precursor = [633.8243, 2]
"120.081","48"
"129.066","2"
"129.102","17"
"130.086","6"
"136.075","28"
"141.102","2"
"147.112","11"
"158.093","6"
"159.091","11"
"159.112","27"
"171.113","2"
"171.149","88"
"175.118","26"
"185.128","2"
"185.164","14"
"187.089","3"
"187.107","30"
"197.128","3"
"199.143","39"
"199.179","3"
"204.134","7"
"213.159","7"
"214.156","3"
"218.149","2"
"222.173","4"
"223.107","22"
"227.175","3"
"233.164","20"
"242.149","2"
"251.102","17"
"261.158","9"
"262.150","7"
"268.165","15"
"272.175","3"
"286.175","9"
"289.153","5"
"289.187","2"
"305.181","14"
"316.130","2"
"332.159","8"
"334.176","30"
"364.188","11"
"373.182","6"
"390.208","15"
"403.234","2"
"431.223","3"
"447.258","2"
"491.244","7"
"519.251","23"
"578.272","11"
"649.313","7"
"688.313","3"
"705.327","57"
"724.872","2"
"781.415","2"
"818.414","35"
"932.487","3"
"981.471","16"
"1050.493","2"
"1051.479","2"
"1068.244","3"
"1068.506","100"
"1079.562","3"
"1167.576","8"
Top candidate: VVSYLWEQSR
Match confidence: firm
Calculated monoisotopic mass: 1265.6404 Da
Precursor mass error: -5.0 ppm
Explained intensity: 63%
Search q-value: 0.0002
Neutral mass: 1265.634 Da
Order not shown by the fragments: none
Annotated peaks: [(1068.51, "y8"), (171.15, "a2"), (705.33, "y5"), (199.14, "b2"), (818.41, "y6"), (136.08, "imm(Y)"), (175.12, "y1"), (519.25, "y4"), (223.11, "SY-CO internal"), (251.10, "SY internal"), (981.47, "y7"), (390.21, "y3"), (268.17, "b3-H2O"), (364.19, "SYL internal"), (159.09, "imm(W)"), (286.18, "b3"), (1167.58, "y9"), (262.15, "y2"), (491.24, "y7++"), (373.18, "y3-NH3"), (158.09, "y1-NH3"), (431.22, "b4-H2O"), (1050.49, "y8-H2O"), (316.13, "WE internal"), (1051.48, "y8-NH3")]
Apparently also in the isolation window: SVFILGASGETGK [z=2] - y1 147.11, b2 187.11, y2 204.13, y3 305.18, b3 334.18, b4 447.26, y6 578.27, y7 649.31

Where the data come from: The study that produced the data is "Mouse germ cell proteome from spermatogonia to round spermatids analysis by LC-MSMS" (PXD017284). The sample is from Mus musculus. The sample: material: male germ cells; fraction: fraction 4. Protease: trypsin. The instrument in this experiment was Q Exactive HF; ions were fragmented by HCD.